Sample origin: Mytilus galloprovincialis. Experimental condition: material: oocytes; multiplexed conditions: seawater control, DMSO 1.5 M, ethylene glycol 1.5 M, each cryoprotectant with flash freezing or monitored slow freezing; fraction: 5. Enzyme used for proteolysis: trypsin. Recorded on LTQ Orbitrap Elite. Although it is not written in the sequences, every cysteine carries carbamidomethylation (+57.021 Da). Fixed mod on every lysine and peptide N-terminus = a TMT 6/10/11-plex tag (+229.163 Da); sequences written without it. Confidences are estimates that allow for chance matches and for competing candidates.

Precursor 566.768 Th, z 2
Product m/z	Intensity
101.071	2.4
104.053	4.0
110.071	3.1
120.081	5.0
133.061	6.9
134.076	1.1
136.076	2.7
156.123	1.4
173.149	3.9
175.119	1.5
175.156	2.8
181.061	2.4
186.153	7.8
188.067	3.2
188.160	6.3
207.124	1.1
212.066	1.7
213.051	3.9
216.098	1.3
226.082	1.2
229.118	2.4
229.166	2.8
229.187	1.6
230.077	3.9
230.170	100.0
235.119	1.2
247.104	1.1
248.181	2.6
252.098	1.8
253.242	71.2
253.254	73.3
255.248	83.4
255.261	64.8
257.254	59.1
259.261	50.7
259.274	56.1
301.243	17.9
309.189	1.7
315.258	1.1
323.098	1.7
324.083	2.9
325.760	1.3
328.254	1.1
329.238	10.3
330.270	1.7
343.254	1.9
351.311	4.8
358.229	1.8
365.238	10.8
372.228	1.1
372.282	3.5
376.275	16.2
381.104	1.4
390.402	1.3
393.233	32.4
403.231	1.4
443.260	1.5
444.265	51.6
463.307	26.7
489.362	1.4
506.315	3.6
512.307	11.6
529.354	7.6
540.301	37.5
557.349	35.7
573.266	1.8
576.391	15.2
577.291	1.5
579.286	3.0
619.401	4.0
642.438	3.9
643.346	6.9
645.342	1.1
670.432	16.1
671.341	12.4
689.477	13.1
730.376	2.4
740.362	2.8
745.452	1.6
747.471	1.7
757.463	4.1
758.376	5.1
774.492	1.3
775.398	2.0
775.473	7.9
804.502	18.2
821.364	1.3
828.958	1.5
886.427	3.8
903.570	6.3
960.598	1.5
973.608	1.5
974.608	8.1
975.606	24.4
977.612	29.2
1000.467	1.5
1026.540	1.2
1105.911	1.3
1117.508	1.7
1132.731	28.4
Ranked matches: {"YFMSQNN": "90%"}
Mods: only the fixed ones; Molecular formula: C47[13C]4H74N11[15N]O15S; Monoisotopic mass: 1131.5222 Da; Intensity explained: 22%; Backbone bonds with an ion: 6 of 6; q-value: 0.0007; Protein match: Cytochrome b5 (MGAL_10B048882, A0A8B6BJ68); Order taken from the database: none
Fragment assignments: tag ion = 230.170, b2 = 540.301, b1 = 393.233, b3 = 671.341, a2 = 512.307, a1 = 365.238, y1 = 133.061, a3 = 643.346, b4 = 758.376, imm F = 120.081, imm M = 104.053, y2-17 = 230.077, b5 = 886.427, b4-18 = 740.362, imm Y = 136.076, imm Q = 101.071, a4 = 730.376, b6 = 1000.467, y2 = 247.104